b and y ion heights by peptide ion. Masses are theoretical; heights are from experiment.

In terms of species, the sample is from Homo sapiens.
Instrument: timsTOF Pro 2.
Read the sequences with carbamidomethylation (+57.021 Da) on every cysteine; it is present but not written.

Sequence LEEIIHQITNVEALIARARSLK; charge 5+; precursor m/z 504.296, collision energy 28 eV
485.261	100	b4
549.859	97	y10^2
596.322	98	b10^2
614.380	95	y11^2
663.914	57	y12^2
863.462	16	b7

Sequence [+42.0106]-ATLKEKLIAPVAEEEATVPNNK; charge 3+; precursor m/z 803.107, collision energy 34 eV
215.103	18	b2
328.187	21	b3
375.199	23	y3
456.282	15	b4
472.251	100	y4
501.249	25	y9^2
505.816	32	b9^2
554.342	25	b10^2
565.770	31	y10^2
571.320	36	y5
585.324	24	b5
601.288	27	y11^2
603.876	32	b11^2
639.395	57	b12^2
672.367	35	y6
699.349	53	y13^2
703.916	48	b13^2
713.419	24	b6
734.868	33	y14^2
743.405	68	y7
768.438	27	b14^2
791.410	16	y15^2
826.503	30	b7
832.959	43	b15^2
868.477	27	b16^2
872.447	21	y8
911.999	33	y17^2
919.001	32	b17^2
939.587	19	b8
968.536	38	b18^2
1001.490	16	y9
1010.624	12	b9
1017.062	22	b19^2
1040.568	21	y19^2
1130.532	22	y10
1201.570	28	y11
1206.746	16	b11
1397.691	8	y13
1406.825	18	b13
1468.728	9	y14

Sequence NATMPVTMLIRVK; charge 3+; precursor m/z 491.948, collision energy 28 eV
402.282	38	y3
418.175	42	b4
480.307	49	y8^2
515.366	50	y4
528.834	100	y9^2
594.354	42	y10^2
614.297	20	b6
628.450	60	y5
644.878	51	y11^2
680.396	32	y12^2
715.344	28	b7
759.491	52	y6
860.539	89	y7
959.607	38	y8
1056.660	41	y9